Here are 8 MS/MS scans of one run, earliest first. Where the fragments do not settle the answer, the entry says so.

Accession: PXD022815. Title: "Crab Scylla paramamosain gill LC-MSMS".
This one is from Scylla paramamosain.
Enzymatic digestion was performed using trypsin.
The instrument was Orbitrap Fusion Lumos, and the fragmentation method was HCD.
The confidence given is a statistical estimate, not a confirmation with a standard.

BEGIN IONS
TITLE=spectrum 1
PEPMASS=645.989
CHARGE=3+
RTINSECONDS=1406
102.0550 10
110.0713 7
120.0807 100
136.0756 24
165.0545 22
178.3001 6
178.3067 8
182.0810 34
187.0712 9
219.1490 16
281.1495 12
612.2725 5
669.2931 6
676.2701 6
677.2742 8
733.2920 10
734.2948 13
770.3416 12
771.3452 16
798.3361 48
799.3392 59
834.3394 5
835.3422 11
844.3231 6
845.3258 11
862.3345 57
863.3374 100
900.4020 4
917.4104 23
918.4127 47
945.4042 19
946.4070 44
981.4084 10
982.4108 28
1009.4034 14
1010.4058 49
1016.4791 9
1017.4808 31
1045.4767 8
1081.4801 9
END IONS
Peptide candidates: no confident match

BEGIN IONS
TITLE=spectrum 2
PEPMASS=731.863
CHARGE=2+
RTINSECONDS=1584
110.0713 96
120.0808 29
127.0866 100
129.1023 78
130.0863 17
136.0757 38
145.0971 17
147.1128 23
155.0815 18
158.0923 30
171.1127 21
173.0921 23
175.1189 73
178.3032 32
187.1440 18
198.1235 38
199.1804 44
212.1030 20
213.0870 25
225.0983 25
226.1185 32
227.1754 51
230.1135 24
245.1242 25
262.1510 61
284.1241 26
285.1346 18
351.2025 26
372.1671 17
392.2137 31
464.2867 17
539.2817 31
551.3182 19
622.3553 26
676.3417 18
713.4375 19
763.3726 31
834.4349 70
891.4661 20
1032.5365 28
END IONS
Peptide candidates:
  ATSGNPTPDASLGFK | very high
Share of listed intensity explained: 31%
Labelled peaks: 120.0808 is Imm-F | 129.1023 is y1-H2O | 130.0863 is y1-NH3 | 145.0971 is a2 | 147.1128 is y1 | 155.0815 is b2-H2O | 173.0921 is b2 | 284.1241 is int(PDA) | 351.2025 is y3 | 464.2867 is y4 | 551.3182 is y5 | 622.3553 is y6 | 834.4349 is y8 | 1032.5365 is y10

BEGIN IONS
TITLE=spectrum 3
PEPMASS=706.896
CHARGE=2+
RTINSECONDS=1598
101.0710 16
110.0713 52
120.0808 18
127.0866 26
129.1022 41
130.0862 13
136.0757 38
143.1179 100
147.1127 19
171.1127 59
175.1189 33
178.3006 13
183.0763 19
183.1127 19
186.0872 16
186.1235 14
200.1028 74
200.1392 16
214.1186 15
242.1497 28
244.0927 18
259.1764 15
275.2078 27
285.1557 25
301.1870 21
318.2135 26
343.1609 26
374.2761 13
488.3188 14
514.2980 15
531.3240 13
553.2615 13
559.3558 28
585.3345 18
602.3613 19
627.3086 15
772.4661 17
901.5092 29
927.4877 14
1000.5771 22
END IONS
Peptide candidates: no peptide assigned

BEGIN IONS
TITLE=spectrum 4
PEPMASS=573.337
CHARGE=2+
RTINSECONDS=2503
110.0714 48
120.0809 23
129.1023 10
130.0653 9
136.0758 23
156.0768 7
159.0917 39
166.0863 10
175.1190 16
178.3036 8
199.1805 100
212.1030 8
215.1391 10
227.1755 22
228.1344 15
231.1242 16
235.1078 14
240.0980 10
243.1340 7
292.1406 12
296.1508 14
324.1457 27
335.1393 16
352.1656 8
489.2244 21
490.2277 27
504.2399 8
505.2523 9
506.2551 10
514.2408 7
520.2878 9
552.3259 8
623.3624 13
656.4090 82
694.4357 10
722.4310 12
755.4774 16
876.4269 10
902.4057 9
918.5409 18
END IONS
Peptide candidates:
  GGIYVPTLAVR | high
Share of listed intensity explained: 23% | Protein's organism: Scylla paramamosain
Labelled peaks: 136.0758 is Imm-Y | 175.1190 is y1 | 228.1344 is b3 | 656.4090 is y6 | 755.4774 is y7 | 918.5409 is y8

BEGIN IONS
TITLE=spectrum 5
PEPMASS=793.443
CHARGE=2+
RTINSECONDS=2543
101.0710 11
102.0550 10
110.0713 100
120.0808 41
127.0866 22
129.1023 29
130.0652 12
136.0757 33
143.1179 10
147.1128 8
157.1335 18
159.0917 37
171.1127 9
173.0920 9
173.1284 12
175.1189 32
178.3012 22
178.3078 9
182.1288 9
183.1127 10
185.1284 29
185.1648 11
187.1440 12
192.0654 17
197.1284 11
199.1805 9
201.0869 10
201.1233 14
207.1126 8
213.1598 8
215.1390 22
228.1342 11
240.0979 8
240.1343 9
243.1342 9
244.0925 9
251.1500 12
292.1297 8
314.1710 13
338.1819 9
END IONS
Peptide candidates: not identified

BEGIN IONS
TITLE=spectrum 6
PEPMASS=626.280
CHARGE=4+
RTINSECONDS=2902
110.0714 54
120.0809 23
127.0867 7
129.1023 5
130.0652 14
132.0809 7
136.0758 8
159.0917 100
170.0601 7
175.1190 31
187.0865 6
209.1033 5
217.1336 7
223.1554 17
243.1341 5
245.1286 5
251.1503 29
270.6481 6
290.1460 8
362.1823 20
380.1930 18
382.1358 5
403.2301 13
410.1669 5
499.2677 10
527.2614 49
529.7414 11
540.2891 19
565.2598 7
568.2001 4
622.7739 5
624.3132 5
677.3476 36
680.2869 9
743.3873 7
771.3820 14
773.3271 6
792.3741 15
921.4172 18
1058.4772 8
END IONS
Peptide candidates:
  HLEFPFWWDDAHEDHHIDR | very high
Share of listed intensity explained: 90%
Labelled peaks: 110.0714 is Imm-H | 120.0809 is Imm-F | 159.0917 is Imm-W | 175.1190 is y1 | 209.1033 is int(AH) | 217.1336 is int(FP-CO) | 223.1554 is a2 | 243.1341 is int(LE) | 245.1286 is int(FP) | 251.1503 is b2 | 270.6481 is y4++ | 290.1460 is y2 | 362.1823 is b3-H2O | 380.1930 is b3 | 382.1358 is int(HED) | 403.2301 is y3 | 499.2677 is a4 | 527.2614 is b4 | 529.7414 is y8++ | 540.2891 is y4 | 565.2598 is y9++ | 622.7739 is y10++ | 624.3132 is b5 | 677.3476 is y5 | 680.2869 is y11++ | 743.3873 is a6 | 771.3820 is b6 | 773.3271 is y12++ | 792.3741 is y6 | 921.4172 is y7 | 1058.4772 is y8

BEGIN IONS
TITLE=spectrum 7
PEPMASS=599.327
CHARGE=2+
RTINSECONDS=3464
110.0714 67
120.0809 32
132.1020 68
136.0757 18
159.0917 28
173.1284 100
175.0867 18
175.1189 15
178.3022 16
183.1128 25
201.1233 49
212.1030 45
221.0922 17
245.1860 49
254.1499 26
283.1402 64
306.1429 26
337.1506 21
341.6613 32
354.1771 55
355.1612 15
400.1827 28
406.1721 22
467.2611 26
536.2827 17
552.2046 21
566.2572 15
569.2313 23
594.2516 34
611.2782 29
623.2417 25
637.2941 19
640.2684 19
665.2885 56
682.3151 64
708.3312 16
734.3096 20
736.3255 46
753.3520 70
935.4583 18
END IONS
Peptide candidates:
  IGDNPNAALSLL | very high
Share of listed intensity explained: 45%
Labelled peaks: 132.1020 is y1 | 245.1860 is y2 | 283.1402 is int(PNA) | 354.1771 is int(PNAA) | 400.1827 is b4 | 467.2611 is int(PNAAL) | 594.2516 is b6-NH3 | 611.2782 is b6 | 665.2885 is b7-NH3 | 682.3151 is b7 | 736.3255 is b8-NH3 | 753.3520 is b8 | 935.4583 is b10-H2O

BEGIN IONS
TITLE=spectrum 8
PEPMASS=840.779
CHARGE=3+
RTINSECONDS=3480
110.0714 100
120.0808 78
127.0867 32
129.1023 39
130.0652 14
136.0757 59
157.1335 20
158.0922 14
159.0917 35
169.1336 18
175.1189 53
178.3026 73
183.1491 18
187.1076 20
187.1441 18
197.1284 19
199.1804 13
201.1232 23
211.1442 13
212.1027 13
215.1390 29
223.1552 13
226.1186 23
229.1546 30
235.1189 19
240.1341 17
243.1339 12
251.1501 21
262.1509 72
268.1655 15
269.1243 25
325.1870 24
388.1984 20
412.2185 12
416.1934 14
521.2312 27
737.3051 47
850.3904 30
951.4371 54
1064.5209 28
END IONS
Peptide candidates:
  EKSPQVVSVISSTLITLSEGSDSR as its M+1 isotope | high
Share of listed intensity explained: 31%
Labelled peaks: 158.0922 is y1-NH3 | 175.1189 is y1 | 240.1341 is b2-H2O | 262.1509 is y2 | 325.1870 is int(PQV) | 412.2185 is int(SPQV) | 521.2312 is y5 | 737.3051 is y7 | 850.3904 is y8 | 951.4371 is y9 | 1064.5209 is y10